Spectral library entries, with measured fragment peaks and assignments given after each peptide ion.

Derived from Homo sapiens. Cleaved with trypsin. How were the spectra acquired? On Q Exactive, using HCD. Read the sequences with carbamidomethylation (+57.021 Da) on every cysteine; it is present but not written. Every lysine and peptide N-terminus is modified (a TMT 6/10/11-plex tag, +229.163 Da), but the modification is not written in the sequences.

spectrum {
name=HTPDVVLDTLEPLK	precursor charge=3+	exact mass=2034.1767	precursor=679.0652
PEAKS
120.081 (110)
136.076 (75)
173.150 (38)
175.119 (106)
183.149 (49)
185.165 (31) (internal VL-28)
187.144 (65) (internal TL-28)
201.123 (31) (internal LD-28)
213.087 (46) (internal PD)
213.160 (33) (internal VL)
215.139 (74) (internal TL)
217.082 (94) (internal DT)
229.118 (50) (internal LD)
230.170 (456) (whole tag)
243.134 (46) (internal LE)
248.181 (242)
251.103 (203)
279.098 (52)
284.161 (54)
293.710 (68) (y3^2+)
301.207 (38)
312.156 (133) (internal PDV)
317.202 (39)
330.166 (54) (internal LDT)
331.676 (87) (b4-18^2+)
333.189 (93)
340.682 (410) (b4^2+)
367.231 (124) (b1)
376.219 (267)
376.276 (639) (y1)
381.211 (53) (b5-18^2+)
390.216 (663) (b5^2+)
400.276 (35)
401.279 (48)
408.140 (40)
411.224 (33) (internal PDVV)
424.251 (56)
425.753 (106)
430.287 (36)
430.745 (32) (b6-18^2+)
439.751 (348) (b6^2+)
468.277 (229) (b2)
489.360 (243) (y2)
514.363 (46)
553.806 (136) (b8^2+)
585.412 (46)
586.413 (1000) (y3)
595.324 (65) (b9-18^2+)
604.331 (36) (b9^2+)
645.887 (78)
697.444 (156) (y4-18)
715.456 (198) (y4)
721.332 (33)
722.335 (36)
779.426 (395) (b5)
783.452 (36)
828.542 (44) (y5)
835.416 (47)
850.499 (47) (a6)
878.495 (344) (b6)
991.576 (80) (b7)
1106.605 (50) (b8)
1189.637 (33) (b9-18)
1201.719 (47)
}
How sure: high

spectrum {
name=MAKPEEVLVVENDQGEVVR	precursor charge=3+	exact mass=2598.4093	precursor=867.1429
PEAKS
120.081 (89)
135.558 (52)
138.055 (127)
175.119 (131) (y1)
186.077 (55)
204.087 (62)
214.545 (57)
229.118 (62) (internal EV)
230.170 (749) (whole tag)
244.094 (100) (internal EN)
248.180 (351)
257.531 (73)
278.503 (65)
354.569 (71)
361.210 (117) (b1)
367.382 (70)
373.256 (114) (y3)
376.276 (147)
394.754 (71)
395.256 (346) (b3^2+)
404.623 (70)
454.229 (93)
473.327 (127)
508.305 (255) (b5^2+)
558.827 (398)
572.824 (933) (b6^2+)
608.362 (329)
622.360 (1000) (b7^2+)
643.789 (106)
664.900 (136)
678.899 (675) (b8^2+)
687.379 (603) (y6)
728.434 (395) (b9^2+)
777.965 (241) (b10^2+)
845.089 (96)
846.401 (91)
872.716 (87)
912.424 (86)
916.453 (92) (y8)
1045.496 (393) (y9)
1097.266 (90)
1144.560 (573) (y10)
1196.987 (101)
1221.641 (145)
1226.593 (99) (y11-17)
1243.624 (157) (y11)
1348.541 (104)
1356.723 (116) (y12)
1357.697 (105)
1676.444 (104)
1705.389 (111)
1770.024 (104)
1810.930 (116) (y16)
1811.915 (145)
}
How sure: high

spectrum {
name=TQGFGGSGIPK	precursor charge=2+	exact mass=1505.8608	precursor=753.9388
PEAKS
136.076 (12)
173.150 (21)
175.119 (42)
176.159 (40)
186.153 (43)
188.160 (52)
230.170 (562) (whole tag)
248.181 (117)
287.191 (41)
301.206 (38)
303.223 (92) (a1)
316.203 (49)
319.211 (36)
331.218 (125) (b1)
348.246 (14)
376.276 (178) (y1)
431.282 (22) (a2)
441.264 (20) (b2-18)
446.787 (16)
455.317 (13) (y2-18)
456.786 (17)
459.276 (158) (b2)
470.784 (18)
472.325 (47)
473.329 (1000) (y2)
506.324 (13)
508.291 (19)
508.962 (15)
516.298 (107) (b3)
545.301 (18)
586.412 (20) (y3)
613.348 (70)
615.332 (43)
616.333 (44)
635.370 (92) (a4)
643.434 (52) (y4)
663.365 (98) (b4)
720.388 (56) (b5)
728.412 (12)
730.464 (18) (y5)
744.934 (42) (precursor-18^2+)
745.430 (42) (precursor-17^2+)
777.410 (58) (b6)
836.448 (34) (a7)
844.508 (79) (y7)
846.421 (14)
864.440 (93) (b7)
890.445 (13)
891.445 (49)
893.459 (21)
903.449 (44) (b8-18)
921.463 (332) (b8)
1006.553 (257) (a9)
1034.546 (287) (b9)
1048.600 (66) (y9)
1132.601 (15)
1176.660 (19) (y10)
1261.337 (12)
1277.698 (18)
1348.612 (17)
1348.741 (55)
1349.752 (138)
1351.765 (17)
1352.762 (121)
}
How sure: high

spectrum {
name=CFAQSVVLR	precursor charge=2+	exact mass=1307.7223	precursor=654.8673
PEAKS
120.081 (136) (imm(F))
136.076 (106)
156.113 (40)
158.093 (129) (y1-17)
173.150 (71)
175.119 (660) (y1)
175.156 (33)
185.165 (35)
186.153 (70)
188.159 (126)
230.170 (1000) (whole tag)
248.181 (226)
271.176 (158) (y2-17)
304.656 (41)
331.218 (135)
359.213 (309)
362.206 (227) (a1)
365.239 (39)
376.275 (223)
390.201 (292) (b1)
403.197 (270)
412.202 (103)
444.302 (81)
452.730 (37)
463.308 (188)
472.296 (143)
486.340 (38) (y4)
509.274 (101) (a2)
523.345 (247)
537.270 (162) (b2)
542.349 (33)
543.334 (93)
561.354 (88)
573.371 (96) (y5)
608.305 (310) (b3)
622.362 (32)
645.865 (87) (precursor-18^2+)
646.362 (101) (precursor-17^2+)
671.394 (75)
696.340 (40)
701.430 (81) (y6)
724.335 (119)
736.365 (220) (b4)
749.400 (36)
766.428 (33)
772.471 (131) (y7)
786.418 (178)
795.403 (37) (a5)
805.387 (271) (b5-18)
809.419 (33)
823.397 (555) (b5)
837.410 (82)
837.479 (54)
894.473 (83) (a6)
904.457 (133) (b6-18)
919.537 (220) (y8)
922.464 (331) (b6)
1021.536 (250) (b7)
1079.564 (219)
1133.590 (39)
1134.592 (86)
1150.604 (290)
1151.602 (957)
1154.616 (485)
}
How sure: high

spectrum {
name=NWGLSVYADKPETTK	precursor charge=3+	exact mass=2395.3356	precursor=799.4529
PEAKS
136.076 (41) (imm(Y))
173.150 (66)
176.160 (44)
186.153 (55)
188.160 (67)
229.167 (31)
230.170 (1000) (whole tag)
244.108 (30) (internal WG)
246.156 (35)
313.244 (38)
316.219 (108) (a1)
330.270 (30)
344.213 (376) (b1)
376.276 (169) (y1)
477.323 (122) (y2)
502.297 (117) (a2)
530.292 (141) (b2)
578.370 (182) (y3)
581.365 (799) (y6^2+)
587.314 (233) (b3)
638.879 (30) (y7^2+)
672.403 (73) (a4)
700.397 (159) (b4)
707.415 (58) (y4)
755.929 (57) (y9^2+)
760.440 (32)
767.433 (58)
769.425 (47) (b5-18)
782.948 (32)
785.111 (34)
786.451 (52) (y5-18)
787.431 (205) (b5)
793.448 (36) (precursor-18^3+)
794.111 (65)
796.945 (88) (b10^2+)
797.447 (93) (b10^2+ isotope)
804.466 (557) (y5)
848.976 (56) (y11^2+)
858.502 (47) (a6)
868.488 (73) (b6-18)
886.499 (131) (b6)
909.993 (47) (b12^2+)
934.033 (53) (y13^2+)
1003.600 (62)
1004.604 (69)
1005.599 (72)
1007.607 (124)
1027.069 (40) (y14^2+)
1049.565 (103) (b7)
1084.099 (45)
1084.594 (68)
1111.105 (34)
1111.605 (51)
1119.611 (95)
1120.112 (212)
1161.720 (83) (y6)
1193.680 (30)
1235.628 (298) (b9)
1252.653 (34)
1347.801 (49)
1438.771 (32)
1510.856 (52) (y9)
2081.110 (33)
2088.109 (33)
}
How sure: high

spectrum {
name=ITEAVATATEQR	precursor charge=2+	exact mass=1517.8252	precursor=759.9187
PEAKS
136.075 (38)
155.081 (27) (internal AT-18)
158.092 (47) (y1-17)
173.092 (44) (internal AT)
175.119 (288) (y1)
176.159 (44)
188.160 (42)
191.103 (47)
229.166 (30)
230.170 (1000) (whole tag)
231.098 (36) (internal TE)
248.180 (96)
269.124 (37)
286.151 (147) (y2-17)
302.135 (77) (internal TEA)
303.177 (439) (y2)
315.259 (302) (a1)
343.254 (254) (b1)
376.275 (41)
380.195 (86)
396.198 (44)
400.275 (34)
407.746 (33)
431.245 (73)
432.221 (43) (y3)
433.297 (46)
444.302 (115) (b2)
449.266 (85)
516.241 (35) (y4-17)
529.319 (28)
537.277 (44)
545.349 (116) (a3)
573.344 (315) (b3)
587.802 (31)
594.307 (125)
604.310 (33) (y5)
616.385 (34) (a4)
644.383 (447) (b4)
653.343 (32)
737.905 (82)
743.450 (322) (b5)
750.913 (32) (precursor-18^2+)
776.388 (156) (y7)
809.400 (96)
814.487 (248) (b6)
871.510 (34)
875.459 (79) (y8)
881.440 (30)
897.526 (71) (b7-18)
915.533 (128) (b7)
946.495 (188) (y9)
968.563 (94) (b8-18)
986.571 (43) (b8)
1075.532 (138) (y10)
1087.620 (32) (b9)
1132.554 (44)
1176.587 (439) (y11)
1216.658 (29) (b10)
1289.666 (122)
1343.678 (76)
1344.708 (81)
1360.706 (129)
1361.703 (511)
1364.715 (225)
}
How sure: high